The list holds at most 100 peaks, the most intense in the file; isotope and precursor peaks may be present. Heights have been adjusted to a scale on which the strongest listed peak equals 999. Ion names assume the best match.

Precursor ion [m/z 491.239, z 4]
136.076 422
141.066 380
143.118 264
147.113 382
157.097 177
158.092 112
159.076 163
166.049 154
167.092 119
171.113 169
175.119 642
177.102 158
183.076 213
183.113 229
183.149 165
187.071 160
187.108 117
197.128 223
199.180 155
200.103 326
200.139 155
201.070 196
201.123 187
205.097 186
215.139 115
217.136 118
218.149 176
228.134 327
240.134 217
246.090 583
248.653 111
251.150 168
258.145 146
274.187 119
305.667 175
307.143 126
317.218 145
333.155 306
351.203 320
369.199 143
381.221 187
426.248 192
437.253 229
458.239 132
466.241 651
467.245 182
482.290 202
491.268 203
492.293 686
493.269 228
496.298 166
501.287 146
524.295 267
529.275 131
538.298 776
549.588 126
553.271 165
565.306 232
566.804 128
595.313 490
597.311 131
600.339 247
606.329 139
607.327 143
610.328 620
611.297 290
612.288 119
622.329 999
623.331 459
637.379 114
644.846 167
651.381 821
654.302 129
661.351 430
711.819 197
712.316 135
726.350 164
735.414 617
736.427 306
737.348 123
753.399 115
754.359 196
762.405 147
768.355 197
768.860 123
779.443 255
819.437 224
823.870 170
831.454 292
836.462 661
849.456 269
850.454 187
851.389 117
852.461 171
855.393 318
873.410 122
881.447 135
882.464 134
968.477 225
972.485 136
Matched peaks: [(158.092, "y1-NH3"), (175.119, "y1"), (183.076, "b2-NH3"), (200.103, "b2"), (369.199, "y2"), (553.271, "y8++"), (597.311, "y4"), (654.302, "y10++"), (711.819, "y11++"), (712.316, "y11++ M+1"), (726.350, "y5"), (768.355, "y12++"), (768.860, "y12++ M+1"), (823.870, "y13-NH3++"), (855.393, "y6"), (873.410, "y14-NH3++"), (968.477, "y7")]
Assignment: AQVQLDSDHLEEDIH(+57.02)R (0.90)
Modified residues: carbamidomethylation on H15; Molecular formula: C81H128N26O31; Calculated mass: 1960.9239 Da; Bonds covered: 11 of 15; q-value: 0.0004

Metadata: Species sampled: Mus musculus. Sample conditions: genotype: wild type. The sample was digested using trypsin. Note that the data were acquired on Q Exactive Plus with HCD fragmentation.